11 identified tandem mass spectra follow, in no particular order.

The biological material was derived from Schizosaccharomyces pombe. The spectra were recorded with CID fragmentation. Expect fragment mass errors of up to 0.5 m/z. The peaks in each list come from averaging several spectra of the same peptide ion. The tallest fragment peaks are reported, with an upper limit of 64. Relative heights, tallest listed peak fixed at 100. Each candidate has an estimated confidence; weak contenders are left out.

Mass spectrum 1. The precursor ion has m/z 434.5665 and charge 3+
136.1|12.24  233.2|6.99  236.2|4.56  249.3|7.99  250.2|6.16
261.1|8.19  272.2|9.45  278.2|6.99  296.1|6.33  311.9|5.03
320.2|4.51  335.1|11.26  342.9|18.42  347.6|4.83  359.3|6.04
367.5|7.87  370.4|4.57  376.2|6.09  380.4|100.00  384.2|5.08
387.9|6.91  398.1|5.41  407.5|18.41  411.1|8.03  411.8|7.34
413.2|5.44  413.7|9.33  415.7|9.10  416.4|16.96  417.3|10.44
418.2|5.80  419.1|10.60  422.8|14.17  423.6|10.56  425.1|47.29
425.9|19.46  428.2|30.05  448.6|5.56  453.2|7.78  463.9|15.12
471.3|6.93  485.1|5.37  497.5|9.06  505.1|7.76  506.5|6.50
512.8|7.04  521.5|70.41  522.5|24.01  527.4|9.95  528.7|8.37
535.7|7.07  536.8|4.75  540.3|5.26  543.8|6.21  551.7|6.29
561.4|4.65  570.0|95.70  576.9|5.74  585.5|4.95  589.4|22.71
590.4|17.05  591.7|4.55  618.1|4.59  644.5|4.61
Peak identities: 380.4 y10^3+, 570.0 y10^2+, 521.5 y9^2+, 342.9 y6^2+, 407.5 y7^2+ or b7-18^2+, 416.4 b7^2+, 463.9 y8^2+, 136.1 Imm-Y, 272.2 y2, 261.1 b2, 233.2 a2, 376.2 b3
Assignment: YPDIEVNAKPR, 99%

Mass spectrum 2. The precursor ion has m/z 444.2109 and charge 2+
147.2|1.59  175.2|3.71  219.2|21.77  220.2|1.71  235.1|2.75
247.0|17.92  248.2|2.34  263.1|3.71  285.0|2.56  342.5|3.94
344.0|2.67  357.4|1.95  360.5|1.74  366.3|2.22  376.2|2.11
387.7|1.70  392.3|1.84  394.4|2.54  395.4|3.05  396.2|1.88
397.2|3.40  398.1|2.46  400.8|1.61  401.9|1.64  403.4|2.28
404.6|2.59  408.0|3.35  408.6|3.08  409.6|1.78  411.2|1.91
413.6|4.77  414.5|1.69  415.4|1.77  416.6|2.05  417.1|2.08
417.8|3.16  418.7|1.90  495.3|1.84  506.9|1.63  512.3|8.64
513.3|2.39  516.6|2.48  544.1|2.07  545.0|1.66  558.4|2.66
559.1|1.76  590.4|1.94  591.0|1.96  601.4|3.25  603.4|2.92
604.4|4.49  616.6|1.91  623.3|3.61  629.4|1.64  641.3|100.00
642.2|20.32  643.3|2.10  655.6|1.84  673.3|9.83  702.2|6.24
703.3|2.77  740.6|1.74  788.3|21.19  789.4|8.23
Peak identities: 641.3 y5, 219.2 a2, 788.3 y6, 642.2 y5 13C, 247.0 b2, 512.3 y4, 789.4 y6 13C, 623.3 y5-18, 397.2 y3, 513.3 y4 13C, 376.2 b3
Assignment: VFEDSYK, 98%

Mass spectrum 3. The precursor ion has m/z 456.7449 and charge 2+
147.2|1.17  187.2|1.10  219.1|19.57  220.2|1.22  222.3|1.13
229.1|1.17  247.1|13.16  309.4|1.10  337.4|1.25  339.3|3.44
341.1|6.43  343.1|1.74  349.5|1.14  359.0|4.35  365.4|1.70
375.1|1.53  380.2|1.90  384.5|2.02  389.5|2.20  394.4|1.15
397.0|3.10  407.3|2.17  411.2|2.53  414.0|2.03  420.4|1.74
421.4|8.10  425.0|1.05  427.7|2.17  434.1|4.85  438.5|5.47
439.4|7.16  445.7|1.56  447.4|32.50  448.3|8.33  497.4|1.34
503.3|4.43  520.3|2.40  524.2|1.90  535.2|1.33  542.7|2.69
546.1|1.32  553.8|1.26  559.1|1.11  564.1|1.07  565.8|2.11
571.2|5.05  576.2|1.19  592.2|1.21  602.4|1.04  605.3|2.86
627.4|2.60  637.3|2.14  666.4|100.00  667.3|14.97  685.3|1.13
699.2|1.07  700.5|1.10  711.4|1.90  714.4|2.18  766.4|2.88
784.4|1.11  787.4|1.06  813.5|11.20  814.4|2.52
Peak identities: 666.4 y5, 447.4 prec-18^2+, 219.1 a2, 667.3 y5 13C, 247.1 b2, 813.5 y6, 503.3 y4, 766.4 b6, 814.4 y6 13C, 407.3 y6^2+, 637.3 b5
Assignment: VFYNLEK, 99%

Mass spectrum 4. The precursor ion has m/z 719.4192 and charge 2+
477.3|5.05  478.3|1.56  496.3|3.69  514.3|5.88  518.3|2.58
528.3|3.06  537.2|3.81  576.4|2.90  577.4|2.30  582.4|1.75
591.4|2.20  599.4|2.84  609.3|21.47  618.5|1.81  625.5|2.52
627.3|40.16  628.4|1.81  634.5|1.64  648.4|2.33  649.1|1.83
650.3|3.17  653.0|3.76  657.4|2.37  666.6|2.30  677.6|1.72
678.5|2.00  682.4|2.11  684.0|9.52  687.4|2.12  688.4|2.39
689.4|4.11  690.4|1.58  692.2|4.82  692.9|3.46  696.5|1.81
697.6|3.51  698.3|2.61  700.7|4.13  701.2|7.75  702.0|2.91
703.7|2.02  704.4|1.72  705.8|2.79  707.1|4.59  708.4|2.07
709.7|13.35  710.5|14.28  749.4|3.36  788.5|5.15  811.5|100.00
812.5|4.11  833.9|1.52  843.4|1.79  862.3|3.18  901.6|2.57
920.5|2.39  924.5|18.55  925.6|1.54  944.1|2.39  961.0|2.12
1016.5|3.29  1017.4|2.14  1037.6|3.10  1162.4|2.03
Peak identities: 811.5 y7, 627.3 b6, 609.3 b6-18, 924.5 y8, 710.5 prec-18^2+, 514.3 b5, 812.5 y7 13C, 496.3 b5-18, 1037.6 y9, 518.3 y4, 920.5 b9, 628.4 b6 13C, 925.6 y8 13C
Assignment: VATEILPPVETLR, 90%

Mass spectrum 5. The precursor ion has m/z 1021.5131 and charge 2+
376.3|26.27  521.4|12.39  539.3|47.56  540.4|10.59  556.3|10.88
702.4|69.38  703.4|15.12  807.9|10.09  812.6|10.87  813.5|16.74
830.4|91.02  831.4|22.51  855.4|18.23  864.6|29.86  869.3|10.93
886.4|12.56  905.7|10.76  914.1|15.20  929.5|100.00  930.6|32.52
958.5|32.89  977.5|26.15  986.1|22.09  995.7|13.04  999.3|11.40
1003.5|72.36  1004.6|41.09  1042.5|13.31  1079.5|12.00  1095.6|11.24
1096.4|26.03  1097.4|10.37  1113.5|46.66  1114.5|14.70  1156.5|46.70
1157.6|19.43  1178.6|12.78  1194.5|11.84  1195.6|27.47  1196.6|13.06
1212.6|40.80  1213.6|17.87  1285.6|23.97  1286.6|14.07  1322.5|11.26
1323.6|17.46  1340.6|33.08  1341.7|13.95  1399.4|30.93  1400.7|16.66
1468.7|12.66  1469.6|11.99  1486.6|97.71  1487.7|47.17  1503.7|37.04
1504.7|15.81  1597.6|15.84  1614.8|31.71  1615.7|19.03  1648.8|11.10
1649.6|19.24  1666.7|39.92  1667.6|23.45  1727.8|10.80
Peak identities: 929.5 y7, 1486.6 y12, 830.4 y6, 702.4 y5, 539.3 y4, 1487.7 y12 13C, 1156.5 y9, 1113.5 b10, 1212.6 b11, 1666.7 b14, 1503.7 b13, 1340.6 b12, 930.6 y7 13C, 1614.8 y13, 1399.4 y11, 864.6 y14^2+, 1195.6 b11-17, 376.3 y3, 1096.4 b10-17, 1285.6 y10, 1667.6 b14 13C, 831.4 y6 13C, 1157.6 y9 13C, 1649.6 b14-17, 1615.7 y13 13C, 1213.6 b11 13C, 1323.6 b12-17, 1504.7 b13 13C, 914.1 y15^2+, 703.4 y5 13C, 1114.5 b10 13C, 1286.6 y10 13C, 1341.7 b12 13C, 1042.5 y8, 1196.6 b11-17 13C, 1468.7 y12-18, 886.4 b8, 1469.6 y12-18 13C, 1194.5 b11-18, 1322.5 b12-18, 1095.6 b10-18, 1648.8 b14-18, 869.3 b8-17, 556.3 b5, 1727.8 y14, 540.4 y4 13C, 1097.4 b10-17 13C, 807.9 y13^2+
Assignment: TNVLQSNENIVQYYTQK, 99%

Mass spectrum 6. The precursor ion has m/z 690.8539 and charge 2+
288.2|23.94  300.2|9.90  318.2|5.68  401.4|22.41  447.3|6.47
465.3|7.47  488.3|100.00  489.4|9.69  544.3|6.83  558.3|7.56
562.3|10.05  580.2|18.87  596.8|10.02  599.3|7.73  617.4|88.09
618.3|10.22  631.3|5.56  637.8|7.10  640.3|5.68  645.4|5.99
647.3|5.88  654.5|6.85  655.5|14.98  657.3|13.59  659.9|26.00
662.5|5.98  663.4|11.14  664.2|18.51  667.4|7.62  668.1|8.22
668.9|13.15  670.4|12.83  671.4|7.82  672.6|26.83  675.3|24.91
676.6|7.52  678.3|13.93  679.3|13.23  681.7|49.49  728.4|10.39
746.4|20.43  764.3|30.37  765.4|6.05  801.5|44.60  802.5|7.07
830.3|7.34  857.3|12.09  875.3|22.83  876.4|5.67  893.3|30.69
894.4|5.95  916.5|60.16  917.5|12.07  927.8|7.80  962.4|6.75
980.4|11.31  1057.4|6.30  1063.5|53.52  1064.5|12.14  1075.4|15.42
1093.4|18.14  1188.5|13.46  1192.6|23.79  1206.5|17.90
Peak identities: 488.3 y4, 617.4 y5, 916.5 y8, 1063.5 y9, 681.7 prec-18^2+, 801.5 y7, 893.3 b8, 764.3 b7, 675.3 b6-18, 288.2 y2, 1192.6 y10, 875.3 b8-18, 401.4 y3 or y7^2+, 746.4 b7-18, 580.2 b5, 1093.4 b10, 1206.5 b11, 1075.4 b10-18, 1188.5 b11-18, 670.4 y6-18, 1064.5 y9 13C, 917.5 y8 13C, 980.4 b9, 618.3 y5 13C, 562.3 b5-18, 596.8 y10^2+, 489.4 y4 13C, 599.3 y5-18, 465.3 b4, 802.5 y7 13C, 962.4 b9-18, 447.3 b4-18, 765.4 b7 13C, 894.4 b8 13C, 318.2 b3, 640.3 y11^2+, 876.4 b8-18 13C, 631.3 y11-18^2+
Assignment: TSEFDLAESLLR, 99%

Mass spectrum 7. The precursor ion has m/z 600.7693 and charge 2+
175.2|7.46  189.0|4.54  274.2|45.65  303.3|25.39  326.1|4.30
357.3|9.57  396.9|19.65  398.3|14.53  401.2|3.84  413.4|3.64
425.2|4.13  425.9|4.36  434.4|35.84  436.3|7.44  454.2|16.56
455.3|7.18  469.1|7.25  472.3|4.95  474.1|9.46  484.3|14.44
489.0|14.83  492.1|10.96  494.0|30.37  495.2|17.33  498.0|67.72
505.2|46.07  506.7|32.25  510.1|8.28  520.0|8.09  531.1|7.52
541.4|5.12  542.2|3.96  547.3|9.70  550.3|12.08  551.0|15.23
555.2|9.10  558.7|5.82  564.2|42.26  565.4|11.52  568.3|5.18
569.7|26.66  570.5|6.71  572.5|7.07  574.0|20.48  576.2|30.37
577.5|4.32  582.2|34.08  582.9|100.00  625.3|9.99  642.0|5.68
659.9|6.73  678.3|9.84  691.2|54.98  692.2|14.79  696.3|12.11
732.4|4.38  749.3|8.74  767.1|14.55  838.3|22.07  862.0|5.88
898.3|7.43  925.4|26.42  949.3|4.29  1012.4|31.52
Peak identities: 691.2 y6, 505.2 y4, 506.7 y9^2+, 1012.4 y9, 576.2 y5, 925.4 y8, 838.3 y7, 454.2 y8-18^2+, 692.2 y6 13C, 696.3 b7, 550.3 y10^2+, 492.1 b5-18, 625.3 b6, 678.3 b7-18, 749.3 b8-18, 510.1 b5, 175.2 y1, 898.3 b9, 189.0 b2
Assignment: TSSSFDAAMQR, 99%

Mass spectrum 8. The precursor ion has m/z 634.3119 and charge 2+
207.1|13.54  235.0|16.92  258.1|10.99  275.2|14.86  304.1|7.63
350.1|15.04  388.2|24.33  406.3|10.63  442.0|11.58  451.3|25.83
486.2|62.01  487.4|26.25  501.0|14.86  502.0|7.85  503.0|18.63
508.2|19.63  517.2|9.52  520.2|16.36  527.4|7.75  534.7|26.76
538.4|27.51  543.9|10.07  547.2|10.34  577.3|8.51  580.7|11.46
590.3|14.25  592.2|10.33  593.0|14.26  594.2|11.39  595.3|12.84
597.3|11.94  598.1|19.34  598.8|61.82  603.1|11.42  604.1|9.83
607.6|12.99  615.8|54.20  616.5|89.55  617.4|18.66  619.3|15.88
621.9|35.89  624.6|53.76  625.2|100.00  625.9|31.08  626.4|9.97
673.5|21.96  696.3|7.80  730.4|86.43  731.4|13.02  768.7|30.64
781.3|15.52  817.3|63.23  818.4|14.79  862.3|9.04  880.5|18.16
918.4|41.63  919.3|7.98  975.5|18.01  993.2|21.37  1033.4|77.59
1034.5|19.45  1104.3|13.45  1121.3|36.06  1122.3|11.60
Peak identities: 625.2 prec-18^2+, 616.5 y5, 730.4 y7, 1033.4 y10, 817.3 y8, 918.4 y9, 1121.3 b11, 538.4 b5, 451.3 b4, 388.2 y3, 673.5 y6, 1034.5 y10 13C, 617.4 y5 13C, 880.5 b9, 975.5 b10-18, 235.0 b2, 520.2 b5-18, 781.3 b8, 350.1 b3, 275.2 y2, 818.4 y8 13C, 207.1 a2, 731.4 y7 13C, 595.3 b6, 1122.3 b11 13C, 258.1 y2-17, 517.2 y10^2+, 862.3 b9-18, 577.3 b6-18, 919.3 y9 13C
Assignment: YADTSGGEVIQK, 99%

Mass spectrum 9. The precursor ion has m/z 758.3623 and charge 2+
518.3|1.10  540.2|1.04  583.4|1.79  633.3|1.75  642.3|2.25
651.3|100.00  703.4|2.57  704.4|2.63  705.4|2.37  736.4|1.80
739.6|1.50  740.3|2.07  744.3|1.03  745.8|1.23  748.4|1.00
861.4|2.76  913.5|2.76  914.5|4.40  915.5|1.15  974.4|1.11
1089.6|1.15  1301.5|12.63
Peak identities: 651.3 y11^2+, 1301.5 y11, 861.4 y7, 642.3 y11-18^2+, 736.4 b7-18, 633.3 y5, 518.3 y4
Assignment: TIPDDLVEDEVDR, 99%

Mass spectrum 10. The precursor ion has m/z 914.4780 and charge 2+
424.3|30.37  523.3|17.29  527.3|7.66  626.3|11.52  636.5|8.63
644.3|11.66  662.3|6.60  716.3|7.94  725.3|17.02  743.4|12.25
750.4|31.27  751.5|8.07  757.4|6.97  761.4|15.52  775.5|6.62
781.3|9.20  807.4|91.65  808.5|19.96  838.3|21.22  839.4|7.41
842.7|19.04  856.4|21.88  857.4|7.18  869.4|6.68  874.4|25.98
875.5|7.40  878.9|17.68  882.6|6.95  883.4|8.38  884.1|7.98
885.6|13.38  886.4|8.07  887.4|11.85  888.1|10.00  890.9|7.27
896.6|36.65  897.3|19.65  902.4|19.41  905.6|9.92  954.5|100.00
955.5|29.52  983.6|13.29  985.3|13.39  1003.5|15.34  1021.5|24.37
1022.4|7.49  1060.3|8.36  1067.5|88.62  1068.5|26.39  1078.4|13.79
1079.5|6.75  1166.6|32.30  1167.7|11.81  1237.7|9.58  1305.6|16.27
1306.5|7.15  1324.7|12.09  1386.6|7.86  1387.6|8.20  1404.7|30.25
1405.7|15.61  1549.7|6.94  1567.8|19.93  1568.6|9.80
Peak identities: 954.5 y9, 807.4 y8, 1067.5 y10, 1166.6 y11, 750.4 y7, 424.3 y4, 1404.7 b14, 955.5 y9 13C, 1068.5 y10 13C, 874.4 b9, 1021.5 b10, 856.4 b9-18, 808.5 y8 13C, 1567.8 b15, 523.3 y5, 1305.6 b13, 1405.7 b14 13C, 761.4 b8, 1003.5 b10-18, 1078.4 b11, 743.4 b8-18, 1324.7 y13, 1167.7 y11 13C, 644.3 b7-18, 905.6 prec-18^2+, 1237.7 y12, 636.5 y6, 1387.6 b14-17, 751.5 y7 13C, 1386.6 b14-18, 1022.4 b10 13C, 875.5 b9 13C, 857.4 b9-18 13C, 1306.5 b13 13C, 1549.7 b15-18, 1079.5 b11 13C, 662.3 b7
Assignment: VSSTESAVIFGNIVYGGK, 99%

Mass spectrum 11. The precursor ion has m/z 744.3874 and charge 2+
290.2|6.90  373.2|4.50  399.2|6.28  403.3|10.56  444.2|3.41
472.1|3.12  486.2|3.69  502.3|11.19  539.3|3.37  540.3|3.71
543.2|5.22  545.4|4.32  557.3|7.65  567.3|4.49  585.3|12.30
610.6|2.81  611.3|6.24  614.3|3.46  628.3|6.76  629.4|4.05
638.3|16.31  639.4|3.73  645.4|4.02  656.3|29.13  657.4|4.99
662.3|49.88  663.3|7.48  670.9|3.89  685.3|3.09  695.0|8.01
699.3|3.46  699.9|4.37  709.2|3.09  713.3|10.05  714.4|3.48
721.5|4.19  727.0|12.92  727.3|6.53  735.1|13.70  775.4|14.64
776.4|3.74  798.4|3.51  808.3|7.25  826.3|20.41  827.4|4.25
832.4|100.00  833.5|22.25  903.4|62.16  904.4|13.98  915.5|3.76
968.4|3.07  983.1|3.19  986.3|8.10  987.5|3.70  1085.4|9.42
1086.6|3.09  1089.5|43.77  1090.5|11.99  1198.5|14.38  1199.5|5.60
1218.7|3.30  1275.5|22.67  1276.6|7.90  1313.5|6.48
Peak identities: 832.4 y7, 903.4 y8, 662.3 y5, 1089.5 y9, 656.3 b6, 1275.5 y11, 833.5 y7 13C, 826.3 b8, 638.3 b6-18 or y11^2+, 775.4 y6, 1198.5 b11, 904.4 y8 13C, 735.1 prec-18^2+, 585.3 b5, 1090.5 y9 13C, 502.3 y4, 403.3 y3, 713.3 b7, 1085.4 b10, 986.3 b9, 695.0 y12^2+, 1276.6 y11 13C, 557.3 a5, 663.3 y5 13C, 808.3 b8-18, 290.2 y2, 628.3 a6, 1313.5 b12, 399.2 b4, 1199.5 b11 13C, 657.4 b6 13C, 567.3 b5-18, 545.4 y9^2+, 827.4 b8 13C, 776.4 y6 13C, 798.4 a8, 714.4 b7 13C, 685.3 a7, 1086.6 b10 13C, 968.4 b9-18
Assignment: VLGEWAGLC(+57.02)VLDR, 99%